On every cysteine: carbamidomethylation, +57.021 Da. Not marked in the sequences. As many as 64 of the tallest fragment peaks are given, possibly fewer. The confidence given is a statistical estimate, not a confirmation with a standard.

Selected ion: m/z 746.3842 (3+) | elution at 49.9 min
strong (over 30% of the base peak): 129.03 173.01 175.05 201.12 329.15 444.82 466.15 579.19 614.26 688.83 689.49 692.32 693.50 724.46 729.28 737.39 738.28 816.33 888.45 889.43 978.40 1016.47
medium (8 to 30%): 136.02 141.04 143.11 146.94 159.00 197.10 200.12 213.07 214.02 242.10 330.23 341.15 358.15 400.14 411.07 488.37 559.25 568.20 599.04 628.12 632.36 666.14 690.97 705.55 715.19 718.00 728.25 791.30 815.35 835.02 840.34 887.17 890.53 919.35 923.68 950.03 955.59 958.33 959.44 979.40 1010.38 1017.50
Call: SLQASAM(+15.99)AQTDTGAPVIIHPGR, probability 99%
PTMs: oxidation on M7
Formula: C94H157N29O32S
Precursor mass error: +1.7 ppm
Explained intensity: 36%
Bond coverage: 11 of 21
Order not fixed by the main ion series: S1-L2, Q3-A4, S5-A6, M7-D11, G13-A14, H19-G21
Labelled peaks:
mz,ion
173.01,a2
175.05,y1
201.12,b2
329.15,y3 or b3
400.14,b4
466.15,y4
559.25,y11^2+
579.19,y5
692.32,y6
791.30,y7
840.34,y16^2+
888.45,y8
889.43,y8 isotope
919.35,y18^2+
1016.47,y10
1017.50,y10 isotope

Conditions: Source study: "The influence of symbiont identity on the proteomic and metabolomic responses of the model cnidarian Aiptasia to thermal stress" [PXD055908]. Organism of origin: Exaiptasia diaphana. Conditions of this sample: material: host tissue fraction (symbionts removed). Protein cleavage by trypsin. Instrument = Orbitrap Fusion Lumos; fragmentation = HCD. Fragment tolerance: 0.5 m/z.